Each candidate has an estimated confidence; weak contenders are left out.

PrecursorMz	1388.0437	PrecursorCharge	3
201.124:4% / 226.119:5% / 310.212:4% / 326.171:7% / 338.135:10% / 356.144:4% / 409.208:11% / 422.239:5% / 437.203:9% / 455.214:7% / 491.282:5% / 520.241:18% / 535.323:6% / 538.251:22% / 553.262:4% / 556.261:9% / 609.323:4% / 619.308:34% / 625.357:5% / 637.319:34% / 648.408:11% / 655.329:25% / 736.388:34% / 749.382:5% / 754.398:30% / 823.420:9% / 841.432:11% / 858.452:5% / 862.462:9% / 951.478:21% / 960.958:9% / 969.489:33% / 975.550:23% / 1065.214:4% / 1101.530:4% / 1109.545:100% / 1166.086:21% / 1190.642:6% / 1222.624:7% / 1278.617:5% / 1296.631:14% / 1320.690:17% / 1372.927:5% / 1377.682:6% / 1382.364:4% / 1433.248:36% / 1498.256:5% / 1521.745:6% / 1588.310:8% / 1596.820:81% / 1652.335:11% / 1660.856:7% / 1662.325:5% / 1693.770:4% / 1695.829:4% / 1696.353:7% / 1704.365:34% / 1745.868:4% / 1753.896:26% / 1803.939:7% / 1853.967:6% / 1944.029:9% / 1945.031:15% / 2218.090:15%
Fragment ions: 491.282 y5 | 1377.682 y13 | 1693.770 y16 +NSD | 960.958 y18++ +NI | 2218.090 y21 +PSI | 1109.545 y21++ | 1166.086 y22++ +I | 1222.624 y23++ +L | 1320.690 y25++ +PV | 1433.248 y27++ +PQ | 1596.820 y30++ +PTE | 1660.856 y31++ +Q | 1704.365 y32++ +S | 1753.896 y33++ +V | 1853.967 y35++ +TV | 356.144 b3 +EPE | 455.214 b4 +V | 556.261 b5 +T | 655.329 b6 +V | 754.398 b7 +V | 841.432 b8 +S | 969.489 b9 +Q | 1296.631 b12 +PTE | 1521.745 b14 +PQ | 1944.029 b18 | 1588.310 y30-NH3++ | 1652.335 y31-NH3++ | 338.135 b3-H2O | 437.203 b4-H2O | 538.251 b5-H2O | 637.319 b6-H2O | 736.388 b7-H2O | 823.420 b8-H2O | 951.478 b9-H2O | 1278.617 b12-H2O | 201.124 internal VT | 226.119 internal QP | 310.212 internal PVL | 326.171 internal PEV | 422.239 internal PQPV | 535.323 internal PQPVL | 553.262 internal PTEPQ | 625.357 internal PEVTVV | 648.408 internal PQPVLI | 1945.031 b18 isotope
Candidate peptides:
- EPEVTVVSQPTEPQPVLIPSININSDSGENKEEIGSLSK via the M+1 peak (prob. 0.90)
PTMs: none
Theoretical neutral mass: 4160.1012 Da
Intensity explained: 82%
Bond coverage: 16 of 38
Source protein: STE20-like serine/threonine-protein kinase (SLK, Q9H2G2)
Protein positions: 693-731
Order taken from the database: E1-E3, P10-E12, P13-Q14, P15-V16, P19-I21, N22-I23, N24-D26, S27-I34, G35-K39

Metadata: The sample originates from Homo sapiens. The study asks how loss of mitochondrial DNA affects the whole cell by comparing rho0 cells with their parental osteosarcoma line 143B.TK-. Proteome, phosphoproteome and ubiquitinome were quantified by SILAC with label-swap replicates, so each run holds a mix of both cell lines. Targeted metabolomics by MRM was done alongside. The sample was digested using trypsin. Spectra were acquired by HCD fragmentation.